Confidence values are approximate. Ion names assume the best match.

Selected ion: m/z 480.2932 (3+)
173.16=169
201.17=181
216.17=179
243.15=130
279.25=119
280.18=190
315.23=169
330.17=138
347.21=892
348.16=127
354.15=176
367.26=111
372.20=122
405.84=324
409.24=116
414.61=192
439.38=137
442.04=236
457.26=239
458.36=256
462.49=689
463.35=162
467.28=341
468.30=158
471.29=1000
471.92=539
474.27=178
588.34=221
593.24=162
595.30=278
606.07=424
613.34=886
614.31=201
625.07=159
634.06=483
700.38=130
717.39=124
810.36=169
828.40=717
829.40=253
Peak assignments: {"173.16": "y2 +PG", "606.07": "y11^2", "471.29": "b4", "457.26": "b8^2", "634.06": "b11^2 +IKL", "625.07": "b11-H2O^2", "201.17": "a2", "315.23": "a3"}
Interpretation: DLNKIAKEIKLPG (0.80)

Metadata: Organism of origin: Homo sapiens. Experimental condition: method: Orbitrap Fusion Lumos, chymotrypsin digest, CID. The protease used was chymotrypsin. The experiment used CID for fragmentation. Fragment masses are of low resolution, good to about 0.5 m/z.